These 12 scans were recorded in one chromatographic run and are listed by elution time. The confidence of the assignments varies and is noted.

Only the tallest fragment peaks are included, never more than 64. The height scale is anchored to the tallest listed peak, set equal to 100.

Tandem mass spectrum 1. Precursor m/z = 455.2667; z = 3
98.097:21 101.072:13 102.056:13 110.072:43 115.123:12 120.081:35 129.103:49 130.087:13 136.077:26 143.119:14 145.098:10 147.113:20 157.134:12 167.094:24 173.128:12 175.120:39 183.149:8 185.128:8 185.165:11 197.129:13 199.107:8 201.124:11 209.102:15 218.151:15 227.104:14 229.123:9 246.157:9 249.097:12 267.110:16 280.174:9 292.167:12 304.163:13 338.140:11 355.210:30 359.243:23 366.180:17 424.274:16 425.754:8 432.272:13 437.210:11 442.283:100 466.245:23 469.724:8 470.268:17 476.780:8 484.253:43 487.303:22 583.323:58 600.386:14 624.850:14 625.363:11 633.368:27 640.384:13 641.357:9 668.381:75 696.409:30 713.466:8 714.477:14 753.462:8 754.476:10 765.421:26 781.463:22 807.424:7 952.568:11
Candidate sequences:
1. K[+14.0157]WLPELVEHAK | 85%
Chemical formula: C65H102N16O16; Error: +9.0 ppm; Backbone bonds with an ion: 7 of 10
Fragment assignments:
* 102.056 = E immonium
* 110.072 = H immonium
* 115.123 = a1
* 129.103 = y1-H2O
* 130.087 = y1-NH3
* 147.113 = y1
* 199.107 = int. PE-CO
* 201.124 = y2-NH3
* 209.102 = int. HA
* 218.151 = y2
* 227.104 = int. PE
* 249.097 = int. EH-H2O
* 267.110 = int. EH
* 292.167 = y5++
* 355.210 = y3
* 366.180 = int. VEH
* 424.274 = b3-H2O
* 442.283 = b3
* 466.245 = y4-H2O
* 484.253 = y4
* 583.323 = y5
* 640.384 = a5
* 668.381 = b5
* 696.409 = y6
* 781.463 = b6

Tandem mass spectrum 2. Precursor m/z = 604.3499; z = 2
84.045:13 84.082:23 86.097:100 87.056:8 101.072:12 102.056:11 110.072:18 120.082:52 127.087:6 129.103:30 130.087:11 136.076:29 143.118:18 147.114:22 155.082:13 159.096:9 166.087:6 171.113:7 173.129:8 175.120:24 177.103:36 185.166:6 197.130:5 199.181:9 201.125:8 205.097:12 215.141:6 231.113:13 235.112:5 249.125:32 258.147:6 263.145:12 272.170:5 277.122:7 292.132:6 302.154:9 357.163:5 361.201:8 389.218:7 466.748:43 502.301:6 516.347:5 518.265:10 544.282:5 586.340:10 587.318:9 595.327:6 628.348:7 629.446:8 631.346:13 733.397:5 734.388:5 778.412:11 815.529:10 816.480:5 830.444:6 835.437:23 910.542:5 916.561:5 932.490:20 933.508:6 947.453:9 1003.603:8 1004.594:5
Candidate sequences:
1. GFSTWLK[+14.0157]LNK | 50%
Fragment assignments:
* 84.082 = K-NH3 immonium
* 86.097 = L/I immonium
* 87.056 = N immonium
* 120.082 = F immonium
* 129.103 = y1-H2O
* 130.087 = y1-NH3
* 147.114 = y1
* 177.103 = a2
* 205.097 = b2
* 292.132 = b3
* 502.301 = y8++
* 516.347 = y4
* 629.446 = y5
* 815.529 = y6
* 916.561 = y7
* 1003.603 = y8

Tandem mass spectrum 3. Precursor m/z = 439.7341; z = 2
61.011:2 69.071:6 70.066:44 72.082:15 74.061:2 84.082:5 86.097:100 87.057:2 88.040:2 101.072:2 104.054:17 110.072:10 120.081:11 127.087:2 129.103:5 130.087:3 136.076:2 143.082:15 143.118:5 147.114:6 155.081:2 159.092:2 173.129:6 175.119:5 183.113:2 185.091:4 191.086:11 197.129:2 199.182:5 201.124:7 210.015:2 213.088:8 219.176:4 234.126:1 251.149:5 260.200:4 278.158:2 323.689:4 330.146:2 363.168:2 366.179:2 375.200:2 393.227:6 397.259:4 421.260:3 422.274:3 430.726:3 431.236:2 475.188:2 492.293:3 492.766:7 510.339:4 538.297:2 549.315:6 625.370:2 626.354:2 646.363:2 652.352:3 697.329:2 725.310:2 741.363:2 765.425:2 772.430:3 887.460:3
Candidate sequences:
1. [+27.9949]-FGPGVAFR | 65%
Fragment assignments:
* 70.066 = P immonium
* 72.082 = V immonium
* 120.081 = F immonium
* 175.119 = y1
* 323.689 = y6++
* 330.146 = b3
* 375.200 = int. GVAF
* 393.227 = y3
* 430.726 = precursor-H2O++
* 492.293 = y4
* 549.315 = y5
* 646.363 = y6

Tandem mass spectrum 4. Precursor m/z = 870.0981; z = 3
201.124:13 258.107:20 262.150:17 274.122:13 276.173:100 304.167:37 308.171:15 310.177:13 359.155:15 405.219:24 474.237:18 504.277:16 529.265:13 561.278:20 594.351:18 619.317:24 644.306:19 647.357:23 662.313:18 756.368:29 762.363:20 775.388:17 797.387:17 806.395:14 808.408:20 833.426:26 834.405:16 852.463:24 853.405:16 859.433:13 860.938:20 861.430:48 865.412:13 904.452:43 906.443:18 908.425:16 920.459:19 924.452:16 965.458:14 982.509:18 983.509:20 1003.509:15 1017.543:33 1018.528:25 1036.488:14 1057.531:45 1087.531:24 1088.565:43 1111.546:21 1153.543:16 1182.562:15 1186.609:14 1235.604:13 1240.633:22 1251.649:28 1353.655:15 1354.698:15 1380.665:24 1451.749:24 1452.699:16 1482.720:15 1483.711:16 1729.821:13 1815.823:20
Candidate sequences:
1. [+57.0215]-VFTSSTISGGYAEYALAADHTVYK | 40%
Fragment assignments:
* 258.107 = int. AAD
* 276.173 = a2
* 304.167 = b2
* 310.177 = y2
* 405.219 = b3
* 474.237 = b4-H2O
* 561.278 = b5-H2O
* 647.357 = y5
* 662.313 = b6-H2O
* 775.388 = b7-H2O
* 833.426 = y7
* 904.452 = y8
* 908.425 = y17++
* 1017.543 = y9
* 1088.565 = y10
* 1251.649 = y11
* 1380.665 = y12
* 1815.823 = y17

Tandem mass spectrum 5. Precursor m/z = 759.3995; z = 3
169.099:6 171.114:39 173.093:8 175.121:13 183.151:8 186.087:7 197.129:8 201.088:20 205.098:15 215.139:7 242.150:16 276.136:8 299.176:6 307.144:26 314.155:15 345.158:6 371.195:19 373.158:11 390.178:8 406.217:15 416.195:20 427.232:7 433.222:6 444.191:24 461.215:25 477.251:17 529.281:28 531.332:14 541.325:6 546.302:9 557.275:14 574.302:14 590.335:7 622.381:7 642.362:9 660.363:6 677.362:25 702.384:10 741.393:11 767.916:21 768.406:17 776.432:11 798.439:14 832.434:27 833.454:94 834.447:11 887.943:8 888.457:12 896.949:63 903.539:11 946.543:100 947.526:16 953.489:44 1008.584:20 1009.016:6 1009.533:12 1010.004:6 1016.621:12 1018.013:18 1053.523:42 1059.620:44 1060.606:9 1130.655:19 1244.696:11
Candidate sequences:
1. AVAEIEEMC[+57.0215]NILK[+14.0157]TEGVTVR | 85%
Chemical formula: C96H166N26O33S2; Error: +9.4 ppm; Backbone bonds with an ion: 13 of 19
Fragment assignments:
* 171.114 = b2
* 175.121 = y1
* 242.150 = b3
* 371.195 = b4
* 531.332 = y5
* 622.381 = y11++
* 642.362 = y6-H2O
* 660.363 = y6
* 702.384 = y12++
* 767.916 = y13++
* 832.434 = y14++
* 887.943 = y15-H2O++
* 888.457 = y15-NH3++
* 896.949 = y15++
* 903.539 = y8
* 953.489 = y16++
* 1009.016 = y17-H2O++
* 1016.621 = y9
* 1018.013 = y17++
* 1053.523 = y18++

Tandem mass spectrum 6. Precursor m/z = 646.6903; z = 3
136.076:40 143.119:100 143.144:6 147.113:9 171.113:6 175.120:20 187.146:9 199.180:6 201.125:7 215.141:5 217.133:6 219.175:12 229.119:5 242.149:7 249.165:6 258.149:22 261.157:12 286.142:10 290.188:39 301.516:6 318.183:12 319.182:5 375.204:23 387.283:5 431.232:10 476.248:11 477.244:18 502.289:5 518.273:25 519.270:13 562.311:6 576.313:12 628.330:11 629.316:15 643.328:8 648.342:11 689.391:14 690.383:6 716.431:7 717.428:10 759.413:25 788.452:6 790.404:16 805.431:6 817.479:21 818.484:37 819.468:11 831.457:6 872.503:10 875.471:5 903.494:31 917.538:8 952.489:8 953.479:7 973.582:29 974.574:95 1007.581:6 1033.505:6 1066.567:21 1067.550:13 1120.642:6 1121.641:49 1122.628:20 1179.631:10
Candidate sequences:
1. K[+14.0157]EEELFLYLLQSGQAR | 85%
Chemical formula: C88H140N22O27; Error: +12.0 ppm; Backbone bonds with an ion: 8 of 15
Fragment assignments:
* 136.076 = Y immonium
* 175.120 = y1
* 431.232 = y4
* 518.273 = y5
* 643.328 = b5
* 759.413 = y7
* 790.404 = b6
* 872.503 = y8
* 903.494 = b7
* 1179.631 = b9

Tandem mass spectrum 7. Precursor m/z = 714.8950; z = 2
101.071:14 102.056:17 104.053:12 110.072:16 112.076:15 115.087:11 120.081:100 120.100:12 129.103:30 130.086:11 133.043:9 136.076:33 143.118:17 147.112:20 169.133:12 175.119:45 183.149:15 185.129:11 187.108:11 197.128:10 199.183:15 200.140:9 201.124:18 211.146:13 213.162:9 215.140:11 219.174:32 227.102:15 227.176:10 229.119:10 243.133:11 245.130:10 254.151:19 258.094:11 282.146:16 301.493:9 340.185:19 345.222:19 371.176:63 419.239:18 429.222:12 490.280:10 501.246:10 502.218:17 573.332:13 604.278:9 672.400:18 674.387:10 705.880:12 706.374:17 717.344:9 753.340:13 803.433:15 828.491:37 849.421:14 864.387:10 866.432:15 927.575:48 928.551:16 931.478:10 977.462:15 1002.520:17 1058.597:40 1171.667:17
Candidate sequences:
1. C[+57.0215]PLMVK[+27.9949]VLDAVR | 90%
Chemical formula: C62H109N17O17S2; Error: +8.8 ppm; Backbone bonds with an ion: 8 of 11
Fragment assignments:
* 104.053 = M immonium
* 133.043 = a1
* 175.119 = y1
* 258.094 = b2
* 345.222 = y3
* 371.176 = b3
* 502.218 = b4
* 573.332 = y5
* 672.400 = y6
* 705.880 = precursor-H2O++
* 706.374 = precursor-NH3++
* 828.491 = y7
* 927.575 = y8
* 1058.597 = y9
* 1171.667 = y10

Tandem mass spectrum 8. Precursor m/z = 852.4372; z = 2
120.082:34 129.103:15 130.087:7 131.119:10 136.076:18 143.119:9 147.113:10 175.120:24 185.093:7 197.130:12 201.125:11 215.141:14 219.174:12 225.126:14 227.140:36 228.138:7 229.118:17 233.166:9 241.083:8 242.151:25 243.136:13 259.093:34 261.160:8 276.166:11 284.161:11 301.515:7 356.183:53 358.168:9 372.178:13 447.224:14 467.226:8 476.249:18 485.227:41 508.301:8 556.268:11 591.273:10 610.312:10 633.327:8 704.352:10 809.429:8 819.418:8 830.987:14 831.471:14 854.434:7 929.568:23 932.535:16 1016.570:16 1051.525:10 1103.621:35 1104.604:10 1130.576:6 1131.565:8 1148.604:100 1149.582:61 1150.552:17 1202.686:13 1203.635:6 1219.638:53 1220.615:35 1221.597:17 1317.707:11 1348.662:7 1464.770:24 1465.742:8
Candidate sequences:
1. [+27.9949]-VVEEAPSIFLDAETR | 90%
Chemical formula: C75H118N18O27; Error: +10.8 ppm; Backbone bonds with an ion: 10 of 14
Fragment assignments:
* 120.082 = F immonium
* 175.120 = y1
* 227.140 = b2
* 276.166 = y2
* 356.183 = b3
* 447.224 = int. FLDA
* 476.249 = y4
* 485.227 = b4
* 556.268 = b5
* 591.273 = y5
* 610.312 = y11++
* 704.352 = y6
* 1051.525 = y9
* 1130.576 = y10-H2O
* 1131.565 = y10-NH3
* 1148.604 = y10
* 1219.638 = y11
* 1348.662 = y12

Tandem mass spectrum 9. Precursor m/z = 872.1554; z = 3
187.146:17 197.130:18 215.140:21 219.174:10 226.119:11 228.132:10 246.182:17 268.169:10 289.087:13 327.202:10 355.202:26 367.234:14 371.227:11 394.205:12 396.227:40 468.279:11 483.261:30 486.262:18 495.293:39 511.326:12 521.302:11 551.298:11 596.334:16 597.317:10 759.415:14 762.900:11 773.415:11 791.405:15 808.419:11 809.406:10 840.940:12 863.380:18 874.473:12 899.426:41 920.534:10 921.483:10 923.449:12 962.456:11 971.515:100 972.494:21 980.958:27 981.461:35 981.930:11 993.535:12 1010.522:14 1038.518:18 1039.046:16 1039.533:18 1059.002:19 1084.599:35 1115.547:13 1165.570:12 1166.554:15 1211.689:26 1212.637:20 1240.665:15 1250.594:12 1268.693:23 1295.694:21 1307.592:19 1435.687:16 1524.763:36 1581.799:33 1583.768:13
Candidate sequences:
1. APSVALPVAQVPTDPGH[+57.0215]FSVLLDVK | 30%
2. [+57.0215]-APSVALPVAQVPTDPGHFSVLLDVK | 5%
Too few site-determining ions to place the modification firmly.
Fragment assignments (first sequence):
* 228.132 = a3
* 246.182 = y2
* 327.202 = a4
* 355.202 = b4
* 521.302 = b6-H2O
* 791.405 = y14++
* 840.940 = y15++
* 920.534 = y8
* 921.483 = b18++
* 1268.693 = y11
* 1581.799 = y14

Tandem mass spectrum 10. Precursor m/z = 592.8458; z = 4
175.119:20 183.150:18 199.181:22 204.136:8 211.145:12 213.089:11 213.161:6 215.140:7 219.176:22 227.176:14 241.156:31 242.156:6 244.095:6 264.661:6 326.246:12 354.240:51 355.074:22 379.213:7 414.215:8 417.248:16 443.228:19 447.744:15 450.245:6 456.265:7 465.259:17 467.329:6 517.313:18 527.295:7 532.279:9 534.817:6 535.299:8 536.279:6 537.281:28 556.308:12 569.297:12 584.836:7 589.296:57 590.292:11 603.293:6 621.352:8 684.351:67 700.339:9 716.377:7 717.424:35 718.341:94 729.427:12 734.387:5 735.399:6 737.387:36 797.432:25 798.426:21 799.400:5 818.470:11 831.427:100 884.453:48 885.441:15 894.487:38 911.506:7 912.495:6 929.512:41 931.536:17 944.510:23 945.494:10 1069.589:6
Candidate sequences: no peptide assigned

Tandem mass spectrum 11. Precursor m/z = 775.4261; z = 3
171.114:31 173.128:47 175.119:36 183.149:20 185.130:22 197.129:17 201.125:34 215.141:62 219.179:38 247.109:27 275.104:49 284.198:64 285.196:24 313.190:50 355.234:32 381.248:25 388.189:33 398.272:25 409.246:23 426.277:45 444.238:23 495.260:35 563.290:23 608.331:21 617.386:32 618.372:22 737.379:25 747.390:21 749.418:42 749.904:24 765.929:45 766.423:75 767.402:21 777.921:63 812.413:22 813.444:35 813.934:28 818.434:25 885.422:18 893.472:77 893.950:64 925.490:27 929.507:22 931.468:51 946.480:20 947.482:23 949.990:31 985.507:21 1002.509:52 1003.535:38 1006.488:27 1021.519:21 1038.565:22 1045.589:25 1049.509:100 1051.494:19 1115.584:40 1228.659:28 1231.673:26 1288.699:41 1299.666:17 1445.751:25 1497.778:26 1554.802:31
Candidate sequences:
1. GLIAAIC[+57.0215]AGPTALLAH[+57.0215]EIGFGSK | 75%
Fragment assignments:
* 171.114 = b2
* 284.198 = b3
* 355.234 = b4
* 426.277 = b5
* 495.260 = y5
* 608.331 = y6
* 737.379 = y7
* 749.418 = y14++
* 777.921 = y15++
* 813.444 = y16++
* 931.468 = y8
* 949.990 = y18++
* 985.507 = y19++
* 1002.509 = y9
* 1115.584 = y10
* 1228.659 = y11
* 1497.778 = y14
* 1554.802 = y15

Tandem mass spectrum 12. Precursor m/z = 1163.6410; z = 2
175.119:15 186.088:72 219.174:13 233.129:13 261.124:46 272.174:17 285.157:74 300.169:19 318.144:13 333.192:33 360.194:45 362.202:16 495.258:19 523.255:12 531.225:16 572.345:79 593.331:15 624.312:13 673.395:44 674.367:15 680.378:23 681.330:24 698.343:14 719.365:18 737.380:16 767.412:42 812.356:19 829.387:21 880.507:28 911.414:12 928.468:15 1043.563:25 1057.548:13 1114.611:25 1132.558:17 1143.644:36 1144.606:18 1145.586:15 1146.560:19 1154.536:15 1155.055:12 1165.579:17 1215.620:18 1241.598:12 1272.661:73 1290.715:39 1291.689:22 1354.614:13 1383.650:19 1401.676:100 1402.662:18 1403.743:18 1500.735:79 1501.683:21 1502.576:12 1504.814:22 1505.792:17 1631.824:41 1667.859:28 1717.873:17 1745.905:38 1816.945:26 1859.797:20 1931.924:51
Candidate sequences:
1. IWPYVYTLFSNK[+27.9949]ITPIQSK | 40%
Fragment assignments:
* 272.174 = a2
* 300.169 = b2
* 362.202 = y3
* 572.345 = y5
* 673.395 = y6
* 1143.644 = y10
* 1290.715 = y11
* 1504.814 = y13

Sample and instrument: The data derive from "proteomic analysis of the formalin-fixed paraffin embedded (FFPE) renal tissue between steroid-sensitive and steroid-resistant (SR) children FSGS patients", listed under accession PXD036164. The sample is from Homo sapiens. Experimental condition: material: kidney biopsy, formalin-fixed paraffin-embedded; clinical group: focal segmental glomerulosclerosis (children). The proteins had been digested by trypsin. Spectra were recorded on Q Exactive HF using HCD fragmentation.